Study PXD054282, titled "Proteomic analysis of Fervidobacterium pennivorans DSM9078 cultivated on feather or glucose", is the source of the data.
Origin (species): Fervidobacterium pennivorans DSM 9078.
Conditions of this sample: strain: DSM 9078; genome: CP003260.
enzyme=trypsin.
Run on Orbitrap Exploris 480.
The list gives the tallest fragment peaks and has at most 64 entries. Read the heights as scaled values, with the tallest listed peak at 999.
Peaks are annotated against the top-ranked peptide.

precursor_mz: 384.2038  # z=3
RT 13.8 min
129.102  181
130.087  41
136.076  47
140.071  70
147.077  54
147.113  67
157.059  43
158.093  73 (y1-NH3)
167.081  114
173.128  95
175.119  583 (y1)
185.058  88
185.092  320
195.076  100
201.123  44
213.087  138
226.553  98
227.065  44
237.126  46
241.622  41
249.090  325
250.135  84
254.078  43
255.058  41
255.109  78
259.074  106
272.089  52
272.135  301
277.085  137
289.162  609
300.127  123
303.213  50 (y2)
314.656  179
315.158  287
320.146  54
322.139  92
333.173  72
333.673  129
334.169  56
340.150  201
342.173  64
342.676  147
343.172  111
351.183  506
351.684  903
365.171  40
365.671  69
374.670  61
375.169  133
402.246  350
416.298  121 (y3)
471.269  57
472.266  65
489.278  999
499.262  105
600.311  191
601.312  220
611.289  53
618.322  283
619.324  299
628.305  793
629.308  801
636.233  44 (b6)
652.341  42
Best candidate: HPDNDGVIKR
Assignment confidence: probable
Runners-up: none found
PTMs: none | Share of listed intensity explained: 7% | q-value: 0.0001 | Species: Fervidobacterium pennivorans | Order not fixed by the main ion series: H1-G6